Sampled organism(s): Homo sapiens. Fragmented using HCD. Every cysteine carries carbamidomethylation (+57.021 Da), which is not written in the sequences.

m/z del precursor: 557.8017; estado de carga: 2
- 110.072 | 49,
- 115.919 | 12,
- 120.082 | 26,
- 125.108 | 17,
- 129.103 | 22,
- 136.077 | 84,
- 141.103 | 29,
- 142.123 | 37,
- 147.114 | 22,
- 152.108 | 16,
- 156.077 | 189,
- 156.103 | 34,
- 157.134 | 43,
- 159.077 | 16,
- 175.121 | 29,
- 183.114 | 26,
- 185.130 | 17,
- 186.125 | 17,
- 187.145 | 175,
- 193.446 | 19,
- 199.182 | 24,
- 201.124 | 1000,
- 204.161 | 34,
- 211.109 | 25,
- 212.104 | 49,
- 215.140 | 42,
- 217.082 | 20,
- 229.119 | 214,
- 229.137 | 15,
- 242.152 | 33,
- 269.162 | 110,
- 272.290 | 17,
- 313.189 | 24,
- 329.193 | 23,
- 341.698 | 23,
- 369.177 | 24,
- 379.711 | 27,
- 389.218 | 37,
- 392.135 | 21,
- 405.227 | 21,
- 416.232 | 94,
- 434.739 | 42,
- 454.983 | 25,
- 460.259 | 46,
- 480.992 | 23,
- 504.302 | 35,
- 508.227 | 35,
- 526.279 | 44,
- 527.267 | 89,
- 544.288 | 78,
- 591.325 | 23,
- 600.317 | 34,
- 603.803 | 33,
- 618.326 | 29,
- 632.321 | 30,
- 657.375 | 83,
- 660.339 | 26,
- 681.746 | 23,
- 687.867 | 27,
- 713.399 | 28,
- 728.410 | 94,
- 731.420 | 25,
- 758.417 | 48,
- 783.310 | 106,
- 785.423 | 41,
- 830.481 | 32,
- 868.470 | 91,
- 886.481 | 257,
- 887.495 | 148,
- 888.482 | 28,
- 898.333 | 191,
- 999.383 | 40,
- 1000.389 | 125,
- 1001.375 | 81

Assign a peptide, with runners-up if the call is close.
- DIGTAIQFLH | 99%

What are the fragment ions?
156.077 is y1 | 269.162 is y2 | 416.232 is y3 | 544.288 is y4 | 657.375 is y5 | 329.193 is y5++ | 728.410 is y6 | 886.481 is y8 | 229.119 is b2 | 526.279 is y4-H2O | 527.267 is y4-NH3 | 868.470 is y8-H2O | 434.739 is y8-H2O++ | 211.109 is b2-H2O | 369.177 is b4-H2O | 201.124 is a2 | 157.134 is int AI-CO | 159.077 is int GT | 185.130 is int AI | 242.152 is int IQ | 313.189 is int AIQ | 389.218 is int IQF | 460.259 is int AIQF | 110.072 is immonium H | 120.082 is immonium F

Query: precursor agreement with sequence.
Theory gives m/z 557.7982; the error is then +6.3 ppm.

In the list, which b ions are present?
b2.

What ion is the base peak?
The peak at m/z 201.124 is the ion a2, which here means the first 2 residues (DI), charge 1+, minus CO.